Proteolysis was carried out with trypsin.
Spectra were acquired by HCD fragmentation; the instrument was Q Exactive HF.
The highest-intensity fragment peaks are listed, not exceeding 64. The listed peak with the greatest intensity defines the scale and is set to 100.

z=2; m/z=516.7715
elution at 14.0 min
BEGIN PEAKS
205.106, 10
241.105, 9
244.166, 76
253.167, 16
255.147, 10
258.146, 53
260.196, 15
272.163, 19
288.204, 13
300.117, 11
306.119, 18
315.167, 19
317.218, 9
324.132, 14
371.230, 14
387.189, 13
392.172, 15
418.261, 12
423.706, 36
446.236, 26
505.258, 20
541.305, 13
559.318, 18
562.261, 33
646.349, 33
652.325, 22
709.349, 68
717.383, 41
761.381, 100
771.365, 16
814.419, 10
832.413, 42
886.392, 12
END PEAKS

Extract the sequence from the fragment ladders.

Neutral mass 1031.528 Da (precursor m/z 516.7715, 2+).

y series, reading in from the C-terminus, initial value water plus a proton (19.018):
y? 446.236: +427.218 = residues not identified by this step
y? 559.318: +113.082 = L/I
y? 646.349: +87.031 = S
y? 832.413: +186.064 = a gap consistent with W, or A + D, or E + G
MH+ exceeds the last y ion by 200.12, corresponding to a gap consistent with L/I + S, or T + V

Reading from the N-terminal end, the b series starts at a proton (1.007):
b? 272.163: +271.156 = residues not identified by this step
b? 387.189: +115.026 = D
b? 761.381: +374.192 = residues not identified by this step
Between the last b ion and the whole peptide (MH+ - H2O): 253.14 = a gap consistent with P + R

Across the two ladders, b 272.163 to the complement of y 832.413: 71.03 = A
Across the two ladders, b 761.381 to the complement of y 446.236: 174.07 = a mass that would fit S + S

Result: <200.12>ADSL<174.07><253.14>, incomplete where a mass is shown. L = Leu or Ile.

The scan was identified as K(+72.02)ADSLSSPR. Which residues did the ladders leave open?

K(+72.02) weighs 200.116, for the gap of 200.12.
SS weighs 174.064, for the gap of 174.07.
PR weighs 253.154, for the gap of 253.14.
Total: 1031.525 Da calculated, 1031.528 Da from the precursor.

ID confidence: 90%
Fragment assignments: b7 = 761.381, a2 = 244.166, y8 = 832.413, y6 = 646.349, y4 = 446.236, y6-NH3²⁺ = 315.167, b2 = 272.163, y5 = 559.318, y5-H2O = 541.305, b3 = 387.189, y8-H2O = 814.419, y2-NH3 = 255.147